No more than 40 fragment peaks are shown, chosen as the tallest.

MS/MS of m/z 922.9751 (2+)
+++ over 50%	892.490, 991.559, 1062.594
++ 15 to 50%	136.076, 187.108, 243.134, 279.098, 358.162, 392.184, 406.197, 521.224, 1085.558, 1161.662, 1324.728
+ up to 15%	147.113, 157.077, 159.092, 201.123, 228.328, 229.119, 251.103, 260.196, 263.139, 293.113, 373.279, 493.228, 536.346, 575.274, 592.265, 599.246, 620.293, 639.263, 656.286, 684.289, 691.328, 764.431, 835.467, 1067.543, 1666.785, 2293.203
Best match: YDLEYVAVGANNYLLK, 99%
Mods: none | Elemental formula: C86H129N19O26 | Precursor error: +0.0 ppm | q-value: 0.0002 | Protein match: Pilin (pilE1_2, A0AAX2J4N2) | Residues: 86-101 | Taxon: Kingella kingae | Measured neutral mass: 1843.936 Da | Residues the ladder does not order: Y1-D2
Ions assigned:
imm Y: 136.076
y1: 147.113
int(DL-28): 201.123
int(DL): 229.119
int(LE): 243.134
a2: 251.103
y2: 260.196
int(YV): 263.139
b2: 279.098
int(EY): 293.113
int(DLE): 358.162
y3: 373.279
b3: 392.184
int(LEY): 406.197
a4: 493.228
b4: 521.224
y4: 536.346
b5: 684.289
y6: 764.431
y7: 835.467
y8: 892.490
y9: 991.559
y10: 1062.594
y11: 1161.662
y12: 1324.728

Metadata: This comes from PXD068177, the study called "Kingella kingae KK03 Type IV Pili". Sample organism: Kingella kingae PYKK081. Conditions of this sample: strain: KK03; genotype: wild type; material: purified type IV pili; medium: chocolate agar. The proteins underwent trypsin digestion. The instrument used was Orbitrap Exploris 480.